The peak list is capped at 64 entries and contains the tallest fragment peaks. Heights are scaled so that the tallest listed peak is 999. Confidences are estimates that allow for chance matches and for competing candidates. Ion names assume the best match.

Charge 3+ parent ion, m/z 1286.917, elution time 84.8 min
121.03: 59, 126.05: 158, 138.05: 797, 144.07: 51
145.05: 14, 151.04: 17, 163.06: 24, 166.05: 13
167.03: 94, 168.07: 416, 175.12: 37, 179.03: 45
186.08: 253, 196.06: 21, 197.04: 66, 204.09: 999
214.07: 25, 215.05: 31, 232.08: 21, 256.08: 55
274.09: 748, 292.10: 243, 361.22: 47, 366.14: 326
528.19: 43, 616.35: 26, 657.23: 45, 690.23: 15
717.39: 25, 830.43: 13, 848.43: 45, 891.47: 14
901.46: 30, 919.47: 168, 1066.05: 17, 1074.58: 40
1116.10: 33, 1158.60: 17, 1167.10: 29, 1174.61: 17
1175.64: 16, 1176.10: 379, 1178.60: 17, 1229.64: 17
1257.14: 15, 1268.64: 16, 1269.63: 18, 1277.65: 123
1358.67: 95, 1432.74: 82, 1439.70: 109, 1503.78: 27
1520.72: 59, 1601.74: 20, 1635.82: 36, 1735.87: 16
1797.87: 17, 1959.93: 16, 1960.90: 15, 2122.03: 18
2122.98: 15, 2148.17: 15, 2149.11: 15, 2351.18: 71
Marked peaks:
y1 +R	175.12
y3 +SV	361.22
b5	616.35
b6 +T	717.39
b7 +M	848.43
b8 +A	919.47
b7-H2O	830.43
b8-H2O	901.46
HexNAc fragment	138.05
HexNAc fragment	144.07
HexNAc-2H2O	168.07
HexNAc-H2O	186.08
HexNAc	204.09
NeuAc-H2O	274.09
NeuAc	292.10
HexHexNAc	366.14
Hex2HexNAc	528.19
HexHexNAcNeuAc	657.23
Y0 2+	1074.58
Y1 2+	1176.10
Y2 2+	1277.65
Y3 2+	1358.67
Y4 2+	1439.70
Y5 2+	1520.72
Peptide matches:
  KTLSWTMAPSALGVMN[+1710.5977]VSVR (0.90)
Mods: an N-glycan of composition HexNAc3Hex5NeuAc1 on N16; Observed mass: 3857.729 Da; Residues the ladder does not order: K1-W5, P9-V17, S18-V19

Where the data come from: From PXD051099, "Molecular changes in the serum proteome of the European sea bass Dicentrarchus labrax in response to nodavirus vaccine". The biological material was derived from Dicentrarchus labrax. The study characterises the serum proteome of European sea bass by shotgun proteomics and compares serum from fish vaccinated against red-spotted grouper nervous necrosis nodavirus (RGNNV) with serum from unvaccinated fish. Sample details: material: blood serum. Digestion: trypsin. Data acquired on Orbitrap Exploris 480.